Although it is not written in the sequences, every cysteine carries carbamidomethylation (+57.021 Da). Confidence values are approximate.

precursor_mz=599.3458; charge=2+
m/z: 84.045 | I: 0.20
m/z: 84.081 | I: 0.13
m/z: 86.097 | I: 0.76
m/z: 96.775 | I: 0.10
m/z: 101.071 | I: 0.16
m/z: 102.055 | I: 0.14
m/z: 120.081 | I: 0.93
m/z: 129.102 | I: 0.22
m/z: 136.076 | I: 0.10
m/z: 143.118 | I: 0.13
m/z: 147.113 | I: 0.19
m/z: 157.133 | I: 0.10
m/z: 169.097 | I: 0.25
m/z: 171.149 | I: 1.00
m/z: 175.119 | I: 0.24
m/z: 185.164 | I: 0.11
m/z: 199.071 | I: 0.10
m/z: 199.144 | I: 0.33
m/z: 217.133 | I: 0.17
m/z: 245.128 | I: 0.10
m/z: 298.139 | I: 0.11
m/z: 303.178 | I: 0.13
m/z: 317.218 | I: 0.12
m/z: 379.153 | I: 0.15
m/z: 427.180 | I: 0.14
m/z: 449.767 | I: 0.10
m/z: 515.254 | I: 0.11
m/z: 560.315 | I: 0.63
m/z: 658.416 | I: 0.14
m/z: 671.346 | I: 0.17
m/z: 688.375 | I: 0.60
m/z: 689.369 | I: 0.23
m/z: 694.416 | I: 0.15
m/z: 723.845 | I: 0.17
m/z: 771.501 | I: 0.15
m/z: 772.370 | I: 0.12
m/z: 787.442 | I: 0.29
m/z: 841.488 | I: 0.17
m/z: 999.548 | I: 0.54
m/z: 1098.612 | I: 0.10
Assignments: y1+ = 147.113; y6+ = 694.416; y7+ = 841.488; y9+ = 999.548; y10+ = 1098.612; b2+ = 199.144; y1-H2O+ = 129.102; a2+ = 171.149; immonium K-NH3 = 84.081; immonium L/I = 86.097; immonium F = 120.081; immonium Y = 136.076
Plausible peptides: {"VVGTFGTLYIK": "very strong, 99%"}
Calculated monoisotopic mass: 1196.6805 Da
Precursor mass error: -2.9 ppm
Explained intensity: 47%
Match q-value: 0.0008
Precursor neutral mass: 1196.677 Da

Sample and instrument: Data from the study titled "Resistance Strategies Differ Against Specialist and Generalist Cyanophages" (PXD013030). Peptides were generated by digestion with trypsin. Acquisition: HCD on Q Exactive.